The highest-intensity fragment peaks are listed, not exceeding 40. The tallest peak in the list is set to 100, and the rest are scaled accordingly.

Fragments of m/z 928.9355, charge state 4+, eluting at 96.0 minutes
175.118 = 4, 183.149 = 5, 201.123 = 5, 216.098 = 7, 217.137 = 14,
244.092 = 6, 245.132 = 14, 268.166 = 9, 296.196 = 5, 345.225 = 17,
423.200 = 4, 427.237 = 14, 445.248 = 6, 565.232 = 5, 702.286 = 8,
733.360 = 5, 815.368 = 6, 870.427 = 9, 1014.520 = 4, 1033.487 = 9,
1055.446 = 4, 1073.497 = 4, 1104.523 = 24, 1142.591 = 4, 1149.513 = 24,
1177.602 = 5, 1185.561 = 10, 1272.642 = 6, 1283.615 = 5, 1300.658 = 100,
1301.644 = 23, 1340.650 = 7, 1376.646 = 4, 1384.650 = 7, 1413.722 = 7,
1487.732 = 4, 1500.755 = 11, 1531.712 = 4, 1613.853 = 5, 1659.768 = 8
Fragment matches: a2 = 216.098, b2 = 244.092, y5 = 565.232, y6 = 702.286, y7 = 815.368, y9-NH3 = 1055.446, y10 = 1185.561, y23-H2O(2+) = 1283.615, y24-H2O(2+) = 1340.650, b25-NH3(2+) = 1376.646, y12 = 1384.650, y13 = 1531.712, y15 = 1659.768
Potential peptides: {"NEENDSQVVNHVSEVYPIGAFAQIQELHDMGDK": "probable, 90%"}
PTMs: none | Chemical formula: C159H242N44O57S | Theoretical neutral mass: 3711.7111 Da | Precursor mass error: +0.5 ppm | Backbone bonds with an ion: 8 of 32 | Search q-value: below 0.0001 | Residues the ladder does not order: N1-E2, E3-I18, G19-A20, A22-Q23, I24-E26, D29-K33

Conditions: The digest was prepared with trypsin. The peptides were measured on Orbitrap Fusion Lumos.